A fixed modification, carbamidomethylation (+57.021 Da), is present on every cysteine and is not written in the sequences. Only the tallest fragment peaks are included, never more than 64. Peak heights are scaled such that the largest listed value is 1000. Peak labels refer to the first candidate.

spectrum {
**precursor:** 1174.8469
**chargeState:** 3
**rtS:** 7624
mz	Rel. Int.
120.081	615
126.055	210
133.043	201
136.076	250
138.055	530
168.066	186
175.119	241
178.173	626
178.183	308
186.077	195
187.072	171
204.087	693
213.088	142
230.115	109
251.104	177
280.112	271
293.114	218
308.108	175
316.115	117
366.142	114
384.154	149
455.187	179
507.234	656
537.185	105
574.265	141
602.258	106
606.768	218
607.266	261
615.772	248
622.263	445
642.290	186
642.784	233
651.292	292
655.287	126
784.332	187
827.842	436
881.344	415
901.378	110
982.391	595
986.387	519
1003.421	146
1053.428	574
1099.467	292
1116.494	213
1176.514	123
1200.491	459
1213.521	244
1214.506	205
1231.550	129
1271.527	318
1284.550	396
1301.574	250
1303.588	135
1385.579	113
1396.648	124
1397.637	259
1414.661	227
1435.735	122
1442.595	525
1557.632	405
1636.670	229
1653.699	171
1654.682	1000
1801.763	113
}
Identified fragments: 1654.68 is y16; 507.23 is y4; 120.08 is imm(F); 982.39 is y9; 1053.43 is y10; 1442.60 is y14; 986.39 is b9-NH3; 1200.49 is y11; 622.26 is y5; 827.84 is y16^2+; 881.34 is y8; 1557.63 is y15; 1284.55 is b12-NH3; 1271.53 is y12; 651.29 is b12^2+; 1099.47 is b10-NH3; 280.11 is internal CF-CO; 607.27 is b11-NH3^2+; 1397.64 is b13-NH3; 1301.57 is b12; 615.77 is b11^2+; 1213.52 is b11-NH3; 175.12 is y1; 642.78 is b12-NH3^2+; 1636.67 is y16-H2O; 1414.66 is b13; 606.77 is b11-H2O^2+; 1116.49 is b10; 133.04 is imm(C(cam)); 784.33 is b7-NH3; 642.29 is b12-H2O^2+; 455.19 is internal PN[Deamidated]GNA; 308.11 is internal CF; 187.07 is internal DA; 384.15 is internal PN[Deamidated]GN; 1003.42 is b9; 213.09 is b2-NH3; 655.29 is b6-NH3; 1396.65 is b13-H2O; 1801.76 is y17; 1385.58 is y13; 901.38 is y17^2+; 230.12 is b2; 602.26 is internal PN[Deamidated]GNAF
Proposed sequence: QTFTGHESDINAICFFPN[Deamidated]GNAFATGSDDATCR [near certain, 98%]
Chemical formula: C149H216N42O54S2 | Precursor mass error: +8.5 ppm | Share of listed intensity explained: 73% | Bonds covered: 19 of 31

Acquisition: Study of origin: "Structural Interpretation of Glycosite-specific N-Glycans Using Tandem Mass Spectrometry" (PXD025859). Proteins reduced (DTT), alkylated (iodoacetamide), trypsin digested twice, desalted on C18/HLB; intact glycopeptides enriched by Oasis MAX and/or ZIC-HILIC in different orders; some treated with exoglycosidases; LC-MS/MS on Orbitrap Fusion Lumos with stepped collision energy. The sample: organism: Mus musculus; material: brain; treatment: untreated; extract: MAX glycopeptide enrichment. Proteins were proteolysed with trypsin. Instrument: Orbitrap Fusion Lumos, HCD.